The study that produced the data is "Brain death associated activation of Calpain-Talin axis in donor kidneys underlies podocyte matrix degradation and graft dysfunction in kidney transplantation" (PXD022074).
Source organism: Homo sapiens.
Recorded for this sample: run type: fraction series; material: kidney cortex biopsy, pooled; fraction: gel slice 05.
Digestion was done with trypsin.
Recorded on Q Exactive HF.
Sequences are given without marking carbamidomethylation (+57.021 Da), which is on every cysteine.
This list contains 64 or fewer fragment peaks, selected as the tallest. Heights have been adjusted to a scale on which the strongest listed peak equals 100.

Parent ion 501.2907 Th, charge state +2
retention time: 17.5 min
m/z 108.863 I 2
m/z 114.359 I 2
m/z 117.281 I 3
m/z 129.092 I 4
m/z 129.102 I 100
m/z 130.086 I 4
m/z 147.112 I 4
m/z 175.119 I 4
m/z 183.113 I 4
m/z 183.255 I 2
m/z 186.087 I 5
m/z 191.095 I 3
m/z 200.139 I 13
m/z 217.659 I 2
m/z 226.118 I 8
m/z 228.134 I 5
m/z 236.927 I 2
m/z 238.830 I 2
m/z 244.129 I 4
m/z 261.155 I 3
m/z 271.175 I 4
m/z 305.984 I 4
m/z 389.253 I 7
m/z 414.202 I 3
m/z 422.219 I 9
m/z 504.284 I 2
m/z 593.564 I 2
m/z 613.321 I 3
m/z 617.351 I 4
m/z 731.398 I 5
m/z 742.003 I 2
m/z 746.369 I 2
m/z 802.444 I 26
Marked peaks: y1-H2O (129.102), y1-NH3 (130.086), y1 (147.112), b2-NH3 (183.113), b2 (200.139), y2-NH3 (244.129), y2 (261.155), b3 (271.175), y3 (389.253), y4 (504.284), b6 (613.321), y5 (617.351), y6 (731.398), y7 (802.444)
What it could be:
#1 AKANLDKNK	99%
Formula: C42H76N14O14; Precursor mass error: +0.3 ppm; Share of listed intensity explained: 73%; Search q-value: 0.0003; Protein match: Myosin-11 (MYH11, P35749); Precursor neutral mass: 1000.567 Da; Residues whose order the peaks leave open: A1-K2